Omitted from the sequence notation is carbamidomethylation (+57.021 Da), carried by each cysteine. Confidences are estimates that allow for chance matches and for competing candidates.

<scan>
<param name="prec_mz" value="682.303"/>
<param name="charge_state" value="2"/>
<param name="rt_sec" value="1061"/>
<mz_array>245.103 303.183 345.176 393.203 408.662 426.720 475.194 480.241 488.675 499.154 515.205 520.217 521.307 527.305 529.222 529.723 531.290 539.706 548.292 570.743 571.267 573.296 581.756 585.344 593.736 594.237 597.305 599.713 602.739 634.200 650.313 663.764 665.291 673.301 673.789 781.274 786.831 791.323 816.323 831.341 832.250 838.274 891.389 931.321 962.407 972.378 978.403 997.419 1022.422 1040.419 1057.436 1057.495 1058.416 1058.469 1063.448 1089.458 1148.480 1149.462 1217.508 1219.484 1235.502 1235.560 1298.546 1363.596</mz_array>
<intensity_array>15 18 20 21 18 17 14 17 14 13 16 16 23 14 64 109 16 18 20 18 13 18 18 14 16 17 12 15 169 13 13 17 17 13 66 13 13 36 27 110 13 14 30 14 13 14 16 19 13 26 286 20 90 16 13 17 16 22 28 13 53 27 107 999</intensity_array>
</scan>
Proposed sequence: KSEEVY(+79.97)CLQK [90%]
Modified residues: phosphorylation on Y6
Theoretical neutral mass: 1362.5891 Da
Bonds covered: 8 of 9
Source protein: Coiled-coil domain-containing protein 18 (CCDC18, Q5T9S5)
Protein positions: 760-769
Protein's organism: Homo sapiens
What each peak is: b3 (345.176) | b6(2+) (408.662) | b7(2+) (488.675) | y4 (548.292) | b5 (573.296) | p-H2O(2+) (673.301) | p-NH3(2+) (673.789) | y5 (791.323) | b6 (816.323) | b8 (1089.458) | y8 (1148.480) | b9 (1217.508) | y9 (1235.502)

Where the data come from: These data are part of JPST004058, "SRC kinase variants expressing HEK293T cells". Sample organism: Homo sapiens. The sample: strain: HEK293T; material: cell lysate; extract: TiO2 phosphopeptide enrichment. The peptides come from proteins digested with trypsin.